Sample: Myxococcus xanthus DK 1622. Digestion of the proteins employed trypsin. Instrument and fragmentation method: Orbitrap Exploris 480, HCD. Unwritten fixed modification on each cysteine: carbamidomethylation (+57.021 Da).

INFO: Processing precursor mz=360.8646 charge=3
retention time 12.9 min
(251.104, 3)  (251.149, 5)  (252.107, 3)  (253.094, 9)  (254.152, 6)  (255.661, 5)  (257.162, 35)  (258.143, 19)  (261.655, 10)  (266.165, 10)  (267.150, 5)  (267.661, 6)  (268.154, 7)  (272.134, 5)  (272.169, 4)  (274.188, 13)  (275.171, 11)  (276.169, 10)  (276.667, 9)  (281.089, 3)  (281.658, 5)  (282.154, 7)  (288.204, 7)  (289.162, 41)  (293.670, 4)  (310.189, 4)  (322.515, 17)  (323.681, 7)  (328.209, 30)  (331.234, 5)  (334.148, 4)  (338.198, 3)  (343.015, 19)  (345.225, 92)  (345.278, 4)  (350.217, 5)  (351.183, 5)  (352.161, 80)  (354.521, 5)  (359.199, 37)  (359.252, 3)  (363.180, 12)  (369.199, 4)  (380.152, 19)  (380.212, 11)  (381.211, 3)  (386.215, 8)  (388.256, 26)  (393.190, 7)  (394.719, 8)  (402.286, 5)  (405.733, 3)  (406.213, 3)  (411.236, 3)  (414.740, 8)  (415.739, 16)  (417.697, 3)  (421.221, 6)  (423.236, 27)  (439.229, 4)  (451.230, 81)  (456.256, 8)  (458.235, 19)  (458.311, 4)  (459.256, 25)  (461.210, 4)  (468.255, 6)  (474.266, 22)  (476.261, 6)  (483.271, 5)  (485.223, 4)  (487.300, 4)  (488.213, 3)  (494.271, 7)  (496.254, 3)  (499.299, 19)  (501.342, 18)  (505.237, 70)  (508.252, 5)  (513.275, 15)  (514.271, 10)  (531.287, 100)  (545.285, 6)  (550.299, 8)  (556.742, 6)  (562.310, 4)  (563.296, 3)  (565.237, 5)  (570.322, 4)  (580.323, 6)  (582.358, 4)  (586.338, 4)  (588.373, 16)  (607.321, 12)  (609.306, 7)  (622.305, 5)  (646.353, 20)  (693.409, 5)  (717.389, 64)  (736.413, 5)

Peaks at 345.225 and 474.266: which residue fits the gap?
Subtraction gives 129.041, which matches the residue mass of glutamate (E) (129.043).

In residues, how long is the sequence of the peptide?
It contains 10 residues.

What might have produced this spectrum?
- VHDVVGEGIR: 0.99

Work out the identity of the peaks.
288.204 is y2 | 345.225 is y3 | 474.266 is y4 | 531.287 is y5 | 282.154 is y8³⁺ | 352.161 is b3 | 451.230 is b4 | 550.299 is b5 | 607.321 is b6 | 456.256 is y4-H2O | 513.275 is y5-H2O | 334.148 is b3-H2O | 423.236 is a4